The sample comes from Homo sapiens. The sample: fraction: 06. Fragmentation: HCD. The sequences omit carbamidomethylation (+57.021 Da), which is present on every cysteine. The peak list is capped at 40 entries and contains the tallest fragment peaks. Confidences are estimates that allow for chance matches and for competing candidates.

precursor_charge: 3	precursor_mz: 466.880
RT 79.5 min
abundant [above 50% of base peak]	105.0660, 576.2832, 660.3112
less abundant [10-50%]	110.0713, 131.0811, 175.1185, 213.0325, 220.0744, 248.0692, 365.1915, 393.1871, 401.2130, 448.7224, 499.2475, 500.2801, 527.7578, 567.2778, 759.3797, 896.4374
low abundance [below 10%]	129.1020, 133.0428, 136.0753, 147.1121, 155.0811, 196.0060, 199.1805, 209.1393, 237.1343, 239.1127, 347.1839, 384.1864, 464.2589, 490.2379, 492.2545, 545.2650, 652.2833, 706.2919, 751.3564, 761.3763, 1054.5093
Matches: {"SCPGTHVCVPER": "high"}
Mods: only the fixed ones
Calculated mass: 1397.6180 Da
Share of listed intensity explained: 67%
From protein: Prolow-density lipoprotein receptor-related protein 1 (LRP1, Q07954)
Protein's organism: Homo sapiens
Measured neutral mass: 1397.618 Da
Residues whose order the peaks leave open: S1-C2, P10-E11
Labelled peaks:
- 110.0713: imm H
- 133.0428: imm C(cam)
- 155.0811: PG internal
- 175.1185: y1
- 209.1393: HV-CO internal
- 220.0744: a2
- 237.1343: HV internal
- 239.1127: TH internal
- 248.0692: b2
- 384.1864: y3-NH3
- 393.1871: PGTH internal
- 401.2130: y3
- 448.7224: y7²⁺
- 490.2379: y8-H2O²⁺
- 492.2545: PGTHV internal
- 499.2475: y8²⁺
- 500.2801: y4
- 527.7578: y9²⁺
- 567.2778: y10-H2O²⁺
- 576.2832: y10²⁺
- 652.2833: PGTHVC internal
- 660.3112: y5
- 759.3797: y6
- 896.4374: y7
- 1054.5093: y9